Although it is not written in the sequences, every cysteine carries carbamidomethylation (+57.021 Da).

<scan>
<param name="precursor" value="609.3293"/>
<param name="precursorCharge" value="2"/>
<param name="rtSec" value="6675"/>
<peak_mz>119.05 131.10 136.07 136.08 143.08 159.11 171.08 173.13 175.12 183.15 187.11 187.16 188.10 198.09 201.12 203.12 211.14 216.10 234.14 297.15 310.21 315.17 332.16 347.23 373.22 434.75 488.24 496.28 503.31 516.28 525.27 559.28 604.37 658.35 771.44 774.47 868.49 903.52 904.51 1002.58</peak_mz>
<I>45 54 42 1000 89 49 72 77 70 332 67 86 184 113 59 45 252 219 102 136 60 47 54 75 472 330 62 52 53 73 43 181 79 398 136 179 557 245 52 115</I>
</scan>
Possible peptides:
#1 VSYPIVADPTR [99%]
Mods: none | Chemical formula: C55H88N14O17 | Monoisotopic mass: 1216.6452 Da | Error: -0.9 ppm | Share of listed intensity explained: 65% | Bond coverage: 8 of 10 | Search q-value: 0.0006 | Protein match: Peroxiredoxin (LOC112287677, A9RWK3) | Residues: 93-103 | Protein's organism: Physcomitrium patens | Measured neutral mass: 1216.644 Da
Interpreted peaks:
175.12,y1
373.22,y3
488.24,y4
559.28,y5
658.35,y6
771.44,y7
868.49,y8
434.75,y8++
516.28,y9++
187.11,b2
332.16,b3-H2O
159.11,a2
183.15,internal-PI-CO
211.14,internal-PI
310.21,internal-PIV
496.28,internal-PIVAD
136.08,imm(Y)
Another precursor seems to contribute: NTVEGITGVISK/2 at m/z 609.34, with b2 216.10, y2 234.14, b3 315.17, y3 347.23, y6 604.37, y8 774.47, y9 903.52, y10 1002.58

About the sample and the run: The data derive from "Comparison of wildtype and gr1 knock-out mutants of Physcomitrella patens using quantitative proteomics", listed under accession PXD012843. This one is from Physcomitrium patens. Experimental condition: material: protonema; treatment: low light; mixed genotypes: wild type background (plastid roGFP2 sensor line) and gr1 knockout. For digestion, trypsin was used. These are HCD spectra acquired on Q Exactive.